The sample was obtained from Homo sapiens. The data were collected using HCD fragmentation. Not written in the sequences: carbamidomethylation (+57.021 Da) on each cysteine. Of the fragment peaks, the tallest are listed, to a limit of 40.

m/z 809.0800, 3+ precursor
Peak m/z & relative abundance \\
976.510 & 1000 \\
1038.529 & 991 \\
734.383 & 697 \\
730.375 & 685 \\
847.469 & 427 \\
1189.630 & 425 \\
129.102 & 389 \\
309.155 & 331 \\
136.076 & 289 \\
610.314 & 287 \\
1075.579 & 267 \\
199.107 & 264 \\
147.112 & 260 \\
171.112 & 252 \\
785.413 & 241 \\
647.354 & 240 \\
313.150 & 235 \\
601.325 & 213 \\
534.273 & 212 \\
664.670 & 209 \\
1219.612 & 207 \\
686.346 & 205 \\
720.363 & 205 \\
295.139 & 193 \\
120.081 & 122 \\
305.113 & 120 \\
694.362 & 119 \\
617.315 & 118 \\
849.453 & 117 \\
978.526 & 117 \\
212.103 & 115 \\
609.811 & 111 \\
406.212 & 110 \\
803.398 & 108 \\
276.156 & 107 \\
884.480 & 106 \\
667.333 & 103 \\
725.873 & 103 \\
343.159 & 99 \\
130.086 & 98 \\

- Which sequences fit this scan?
  KPVFEEPPNPTNVEISLQQMK (90%)

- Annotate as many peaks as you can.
  Imm-F = 120.081; y1-H2O = 129.102; y1-NH3 = 130.086; y1 = 147.112; int(PT-CO) = 171.112; int(PT) = 199.107; int(PN) = 212.103; int(NPT-H2O) = 295.139; int(PPN) = 309.155; int(NPT) = 313.150; int(NVE) = 343.159; y3 = 406.212; y4 = 534.273; b5 = 601.325; b11-H2O++ = 609.811; y5 = 647.354; y12++ = 694.362; b6 = 730.375; y6 = 734.383; precursor-NH3+++ = 803.398; y7 = 847.469; y8 = 976.510; b9 = 1038.529; y9 = 1075.579; y10 = 1189.630; b11-NH3 = 1219.612

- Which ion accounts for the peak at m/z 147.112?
  What appears at m/z 147.112 is y1, namely the last residue (K), charge 1+.